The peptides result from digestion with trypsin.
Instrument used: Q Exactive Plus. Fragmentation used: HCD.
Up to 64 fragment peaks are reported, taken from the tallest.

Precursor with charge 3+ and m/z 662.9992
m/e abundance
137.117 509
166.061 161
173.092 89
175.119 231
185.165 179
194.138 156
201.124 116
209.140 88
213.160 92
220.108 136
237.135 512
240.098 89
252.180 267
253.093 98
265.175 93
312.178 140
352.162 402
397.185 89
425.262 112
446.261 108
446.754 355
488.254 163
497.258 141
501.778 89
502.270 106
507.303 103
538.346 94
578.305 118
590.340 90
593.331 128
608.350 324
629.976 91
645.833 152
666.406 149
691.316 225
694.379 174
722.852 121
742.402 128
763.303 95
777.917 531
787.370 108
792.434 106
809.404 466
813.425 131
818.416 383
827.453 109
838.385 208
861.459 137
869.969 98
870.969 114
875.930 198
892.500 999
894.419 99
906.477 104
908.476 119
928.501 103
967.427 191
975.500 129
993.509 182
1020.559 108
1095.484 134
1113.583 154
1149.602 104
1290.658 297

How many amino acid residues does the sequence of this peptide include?
The peptide has 17 residues.

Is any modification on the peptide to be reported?
No reportable modification.

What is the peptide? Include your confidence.
VHDPANGFEQPEQLLHR - 99%

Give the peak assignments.
ion	m/z
y1	175.12
a2	209.14
b2	237.14
int(HD)	253.09
y2	312.18
b3	352.16
y3	425.26
y7++	446.75
y8-H2O++	501.78
y8-NH3++	502.27
y4	538.35
y16+++	629.98
y5	666.41
b7	691.32
y14-H2O++	809.40
y14++	818.42
b8	838.39
y15++	875.93
y7	892.50
b9	967.43
y8	1020.56
b10	1095.48
y9	1149.60